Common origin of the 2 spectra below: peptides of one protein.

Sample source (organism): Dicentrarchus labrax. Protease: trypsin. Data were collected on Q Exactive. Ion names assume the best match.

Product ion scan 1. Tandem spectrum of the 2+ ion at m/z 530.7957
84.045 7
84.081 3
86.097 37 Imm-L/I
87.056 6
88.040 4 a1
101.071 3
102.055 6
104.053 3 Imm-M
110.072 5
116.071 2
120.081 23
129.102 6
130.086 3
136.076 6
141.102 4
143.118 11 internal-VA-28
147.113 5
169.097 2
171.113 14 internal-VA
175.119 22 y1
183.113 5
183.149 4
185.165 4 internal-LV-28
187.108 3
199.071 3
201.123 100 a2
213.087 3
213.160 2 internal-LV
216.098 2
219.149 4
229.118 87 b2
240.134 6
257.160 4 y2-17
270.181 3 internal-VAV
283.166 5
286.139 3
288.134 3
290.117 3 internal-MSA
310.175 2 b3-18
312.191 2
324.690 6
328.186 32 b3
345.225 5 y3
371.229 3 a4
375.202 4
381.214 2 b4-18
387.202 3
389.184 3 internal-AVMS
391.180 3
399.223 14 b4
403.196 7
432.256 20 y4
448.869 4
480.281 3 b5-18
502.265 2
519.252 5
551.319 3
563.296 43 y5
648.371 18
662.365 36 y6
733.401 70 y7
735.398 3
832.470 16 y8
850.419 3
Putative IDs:
1) DLVAVMSAVR: 0.99

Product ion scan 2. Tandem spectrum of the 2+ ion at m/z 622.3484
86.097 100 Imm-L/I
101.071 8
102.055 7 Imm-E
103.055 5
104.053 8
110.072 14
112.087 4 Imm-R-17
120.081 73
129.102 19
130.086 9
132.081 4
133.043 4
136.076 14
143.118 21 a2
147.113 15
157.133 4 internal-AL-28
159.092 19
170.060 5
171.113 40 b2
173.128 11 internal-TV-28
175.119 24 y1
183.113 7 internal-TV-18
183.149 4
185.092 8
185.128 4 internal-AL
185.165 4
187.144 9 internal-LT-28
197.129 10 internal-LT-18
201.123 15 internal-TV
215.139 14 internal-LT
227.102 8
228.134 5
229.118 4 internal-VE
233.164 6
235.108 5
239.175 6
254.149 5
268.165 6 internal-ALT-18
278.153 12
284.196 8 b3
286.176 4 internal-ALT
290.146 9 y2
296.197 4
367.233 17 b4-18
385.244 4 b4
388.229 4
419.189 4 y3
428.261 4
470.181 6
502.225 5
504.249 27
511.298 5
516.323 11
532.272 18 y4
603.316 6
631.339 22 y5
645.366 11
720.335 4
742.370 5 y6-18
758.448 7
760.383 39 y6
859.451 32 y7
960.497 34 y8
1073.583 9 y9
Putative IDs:
1) VALTVEVLEDR: 0.99

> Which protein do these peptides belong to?
Leukotriene A(4) hydrolase (lta4h, A0A8P4G1J4).

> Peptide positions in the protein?
VALTVEVLEDR (36-46), DLVAVMSAVR (163-172).

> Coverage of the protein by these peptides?
That is 21 of 615 residues, so 3%.